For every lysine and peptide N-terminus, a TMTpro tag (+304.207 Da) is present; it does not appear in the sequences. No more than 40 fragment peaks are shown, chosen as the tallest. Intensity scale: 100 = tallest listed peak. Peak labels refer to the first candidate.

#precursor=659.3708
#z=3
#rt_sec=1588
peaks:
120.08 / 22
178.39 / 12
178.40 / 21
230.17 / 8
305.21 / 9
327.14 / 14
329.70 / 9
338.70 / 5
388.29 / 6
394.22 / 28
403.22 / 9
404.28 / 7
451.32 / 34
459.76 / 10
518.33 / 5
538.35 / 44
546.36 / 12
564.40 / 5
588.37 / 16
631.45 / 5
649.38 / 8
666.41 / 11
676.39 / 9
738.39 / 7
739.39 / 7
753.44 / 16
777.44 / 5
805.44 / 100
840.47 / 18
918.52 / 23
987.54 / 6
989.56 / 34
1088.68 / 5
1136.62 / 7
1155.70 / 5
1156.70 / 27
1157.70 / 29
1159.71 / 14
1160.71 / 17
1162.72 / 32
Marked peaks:
y1+ 451.32
y2+ 538.35
y3+ 666.41
y4+ 753.44
y5+ 840.47
y6+ 987.54
b1+ 404.28
b2+ 518.33
b4+ 676.39
b5+ 805.44
b6+ 918.52
b7+ 989.56
b8+ 1136.62
y3-NH3+ 649.38
a5+ 777.44
immonium F 120.08
tag ion 305.21
Best match: VNGTELAFSSQSK
Estimated confidence: very high
Modifications: only the fixed ones; Mass error: +1.7 ppm; Intensity explained: 54%; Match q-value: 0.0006; Source protein: Clustered mitochondria protein 1 (CLU1, Q03690); Position in protein: 559-571

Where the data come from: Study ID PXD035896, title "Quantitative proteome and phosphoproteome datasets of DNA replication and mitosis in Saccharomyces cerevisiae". The sample material stems from Saccharomyces cerevisiae. Cells harvested by centrifugation, rinsed with 20% TCA, digested, TMT-labelled and multiplexed; proteome and phosphopeptide-enriched fractions analysed on Orbitrap Fusion Lumos and Orbitrap Eclipse. Sample conditions: strain: W303; material: cells; genotype: wild type; medium: YEPD (yeast extract, peptone, glucose); method: TMT isobaric labelling. Peptides were produced with trypsin as the protease. Precursor fragmentation: HCD.